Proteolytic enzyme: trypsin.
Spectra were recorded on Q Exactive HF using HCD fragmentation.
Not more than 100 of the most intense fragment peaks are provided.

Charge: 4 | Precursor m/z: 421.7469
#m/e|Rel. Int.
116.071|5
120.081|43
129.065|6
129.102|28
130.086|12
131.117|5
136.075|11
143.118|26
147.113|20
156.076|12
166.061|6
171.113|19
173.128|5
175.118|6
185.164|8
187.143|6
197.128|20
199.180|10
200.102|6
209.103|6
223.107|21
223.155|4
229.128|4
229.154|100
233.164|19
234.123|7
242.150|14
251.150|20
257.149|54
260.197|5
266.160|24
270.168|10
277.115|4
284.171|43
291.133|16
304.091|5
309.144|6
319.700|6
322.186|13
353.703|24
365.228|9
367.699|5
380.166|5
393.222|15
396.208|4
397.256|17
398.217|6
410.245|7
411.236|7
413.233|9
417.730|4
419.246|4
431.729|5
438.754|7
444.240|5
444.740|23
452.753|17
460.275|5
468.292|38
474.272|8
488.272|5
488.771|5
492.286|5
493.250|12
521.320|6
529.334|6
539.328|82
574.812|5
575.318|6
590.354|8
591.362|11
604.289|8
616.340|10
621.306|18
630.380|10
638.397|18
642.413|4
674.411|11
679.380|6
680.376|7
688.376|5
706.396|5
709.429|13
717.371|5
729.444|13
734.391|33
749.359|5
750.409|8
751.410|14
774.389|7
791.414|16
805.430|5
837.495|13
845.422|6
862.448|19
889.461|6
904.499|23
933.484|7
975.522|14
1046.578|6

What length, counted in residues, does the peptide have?
The peptide has 17 residues.

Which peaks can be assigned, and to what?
{"147.113": "y1 +K", "284.171": "y2 +H", "397.256": "y3 +L", "468.292": "y4 +A", "539.328": "y5 +A", "270.168": "y5^2+", "638.397": "y6 +V", "319.700": "y6^2+", "709.429": "y7 +A", "837.495": "y9 +GA", "419.246": "y9^2+", "242.150": "b2 +LQ", "493.250": "b4 +NH", "621.306": "b6 +AG", "734.391": "b7 +I", "367.699": "b7^2+", "904.499": "b9 +IG", "452.753": "b9^2+", "975.522": "b10 +A", "488.272": "b10^2+", "1046.578": "b11 +A", "129.102": "y1-H2O", "130.086": "y1-NH3", "266.160": "y2-H2O", "604.289": "b6-NH3", "717.371": "b7-NH3", "444.240": "b9-NH3^2+", "706.396": "a7", "200.102": "internal GAA", "322.186": "internal ALH", "380.166": "internal QNH", "393.222": "internal AALH", "488.771": "b10^2+ 13C"}

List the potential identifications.
LQNHAGIIGAAVAALHK
Confidence in the match: near certain, 99%
Alternatives: -